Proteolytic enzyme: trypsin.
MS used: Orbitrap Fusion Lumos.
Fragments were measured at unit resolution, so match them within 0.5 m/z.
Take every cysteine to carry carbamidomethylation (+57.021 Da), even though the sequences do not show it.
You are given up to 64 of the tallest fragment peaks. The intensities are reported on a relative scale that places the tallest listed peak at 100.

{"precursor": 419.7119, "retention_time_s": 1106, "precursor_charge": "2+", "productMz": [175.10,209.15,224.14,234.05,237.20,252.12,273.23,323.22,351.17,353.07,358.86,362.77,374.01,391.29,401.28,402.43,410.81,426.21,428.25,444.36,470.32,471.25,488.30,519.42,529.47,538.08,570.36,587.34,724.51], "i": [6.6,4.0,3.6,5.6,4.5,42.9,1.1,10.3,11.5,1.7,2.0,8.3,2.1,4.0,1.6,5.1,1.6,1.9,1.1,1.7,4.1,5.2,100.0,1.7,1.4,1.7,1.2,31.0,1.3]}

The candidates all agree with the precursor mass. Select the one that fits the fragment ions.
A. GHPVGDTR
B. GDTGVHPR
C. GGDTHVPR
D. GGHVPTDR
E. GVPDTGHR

Option D: GGHVPTDR.

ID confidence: 0.99
Peaks accounted for: 175.10 -> y1 +R | 488.30 -> y4 +PTD | 587.34 -> y5 +V | 362.77 -> y6^2 +H | 252.12 -> b3 +GGH | 351.17 -> b4 +V | 470.32 -> y4-H2O | 471.25 -> y4-NH3 | 234.05 -> b3-H2O | 224.14 -> a3 | 323.22 -> a4